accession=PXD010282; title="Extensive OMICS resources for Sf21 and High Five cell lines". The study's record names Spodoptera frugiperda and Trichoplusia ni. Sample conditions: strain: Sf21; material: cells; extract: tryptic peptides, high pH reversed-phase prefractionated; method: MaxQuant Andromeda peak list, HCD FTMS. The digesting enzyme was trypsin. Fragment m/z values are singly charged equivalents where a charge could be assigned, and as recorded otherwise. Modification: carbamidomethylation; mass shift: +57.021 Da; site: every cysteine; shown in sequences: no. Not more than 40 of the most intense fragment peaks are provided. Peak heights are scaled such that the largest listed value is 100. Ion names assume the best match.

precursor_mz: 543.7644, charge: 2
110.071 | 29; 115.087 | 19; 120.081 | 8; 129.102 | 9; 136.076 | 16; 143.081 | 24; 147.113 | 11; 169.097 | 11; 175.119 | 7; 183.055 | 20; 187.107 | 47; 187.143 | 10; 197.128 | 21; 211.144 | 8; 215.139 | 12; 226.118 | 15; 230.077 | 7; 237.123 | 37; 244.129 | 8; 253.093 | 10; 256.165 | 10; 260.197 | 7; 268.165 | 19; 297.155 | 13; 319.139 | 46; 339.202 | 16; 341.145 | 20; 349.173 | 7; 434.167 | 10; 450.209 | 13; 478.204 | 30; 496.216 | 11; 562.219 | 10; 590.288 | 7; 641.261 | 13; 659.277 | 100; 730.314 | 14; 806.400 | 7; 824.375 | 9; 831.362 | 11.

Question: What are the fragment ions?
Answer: immonium H at 110.07, a2+ at 115.09, immonium Y at 136.08, b2+ at 143.08, internal AP at 169.10, internal LT-CO at 187.14, internal LT-H2O at 197.13, internal LT at 215.14, internal APG at 226.12, internal DH at 253.09, b3+ at 256.17, internal APGA at 297.16, y2+ at 319.14, b4-H2O+ at 339.20, internal PGAD at 341.15, y3+ at 434.17, internal PGADH at 478.20, y5+ at 562.22, y6-H2O+ at 641.26, y6+ at 659.28, y7+ at 730.31, y8+ at 831.36

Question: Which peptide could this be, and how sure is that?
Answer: AALTAPGADHY (confidence 0.99)

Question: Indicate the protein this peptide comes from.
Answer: T-complex protein 1 subunit delta (LOC118281587, A0A2H1V5C0, Spodoptera frugiperda), residues 435 to 445.

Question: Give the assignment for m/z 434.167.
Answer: Assignment for m/z 434.167: y3+, i.e. the last 3 residues (DHY), charge 1+.

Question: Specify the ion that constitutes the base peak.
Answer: m/z 659.277 is labelled y6+, which refers to the last 6 residues (PGADHY), charge 1+.